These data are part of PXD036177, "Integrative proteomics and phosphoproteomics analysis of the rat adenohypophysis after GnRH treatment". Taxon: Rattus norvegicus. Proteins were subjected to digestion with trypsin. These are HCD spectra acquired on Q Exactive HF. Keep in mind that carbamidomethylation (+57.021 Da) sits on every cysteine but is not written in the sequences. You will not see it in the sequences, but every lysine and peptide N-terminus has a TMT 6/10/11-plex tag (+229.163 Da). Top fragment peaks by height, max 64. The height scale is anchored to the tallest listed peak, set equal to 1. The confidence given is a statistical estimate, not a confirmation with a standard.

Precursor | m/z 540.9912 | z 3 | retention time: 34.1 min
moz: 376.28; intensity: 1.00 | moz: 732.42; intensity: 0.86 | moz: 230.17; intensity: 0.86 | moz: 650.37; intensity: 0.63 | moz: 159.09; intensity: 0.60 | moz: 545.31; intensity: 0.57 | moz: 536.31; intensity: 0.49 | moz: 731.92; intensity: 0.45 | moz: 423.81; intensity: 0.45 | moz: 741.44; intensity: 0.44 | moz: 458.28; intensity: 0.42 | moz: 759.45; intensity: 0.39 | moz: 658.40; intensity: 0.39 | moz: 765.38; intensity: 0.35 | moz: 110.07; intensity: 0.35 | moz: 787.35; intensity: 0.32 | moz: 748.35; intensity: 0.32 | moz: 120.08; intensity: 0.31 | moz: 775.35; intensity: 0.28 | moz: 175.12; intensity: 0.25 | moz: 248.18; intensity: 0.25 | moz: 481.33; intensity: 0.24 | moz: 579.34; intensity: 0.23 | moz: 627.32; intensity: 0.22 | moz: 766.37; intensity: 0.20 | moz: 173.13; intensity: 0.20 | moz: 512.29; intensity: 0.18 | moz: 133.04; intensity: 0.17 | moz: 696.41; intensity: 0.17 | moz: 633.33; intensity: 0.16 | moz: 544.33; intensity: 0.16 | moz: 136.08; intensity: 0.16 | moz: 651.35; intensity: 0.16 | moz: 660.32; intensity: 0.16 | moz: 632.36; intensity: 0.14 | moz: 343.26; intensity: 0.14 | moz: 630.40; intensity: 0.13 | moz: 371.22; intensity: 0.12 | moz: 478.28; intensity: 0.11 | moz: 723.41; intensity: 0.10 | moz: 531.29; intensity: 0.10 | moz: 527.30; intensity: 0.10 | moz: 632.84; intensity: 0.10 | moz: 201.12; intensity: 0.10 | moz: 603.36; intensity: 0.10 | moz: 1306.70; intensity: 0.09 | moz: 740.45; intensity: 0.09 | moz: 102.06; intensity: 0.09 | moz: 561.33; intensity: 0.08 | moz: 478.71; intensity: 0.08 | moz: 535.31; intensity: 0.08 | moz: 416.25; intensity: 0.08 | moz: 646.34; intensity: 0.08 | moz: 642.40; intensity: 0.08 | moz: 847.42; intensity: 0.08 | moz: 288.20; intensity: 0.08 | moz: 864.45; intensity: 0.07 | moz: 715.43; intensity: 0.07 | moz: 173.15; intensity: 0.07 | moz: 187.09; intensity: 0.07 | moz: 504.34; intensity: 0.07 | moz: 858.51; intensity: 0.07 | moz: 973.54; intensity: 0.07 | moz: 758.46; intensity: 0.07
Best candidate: WEDDLKK 90%
Modifications: only the fixed ones
Calculated monoisotopic mass: 1619.9491 Da
Precursor error: +1.6 ppm
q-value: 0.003
Protein: Protein phosphatase 1 regulatory subunit 12A (Ppp1r12a, Q10728)
Protein positions: 533-539
Organism: Rattus norvegicus
Measured neutral mass: 1619.952 Da
Marked peaks: 376.28 [y1]; 423.81 [y3^2]; 481.33 [y4^2]; 603.36 [y6^2]; 416.25 [b1]; 660.32 [b3]; 775.35 [b4]; 535.31 [precursor-17^3]; 102.06 [imm E]; 159.09 [imm W]; 230.17 [intact tag]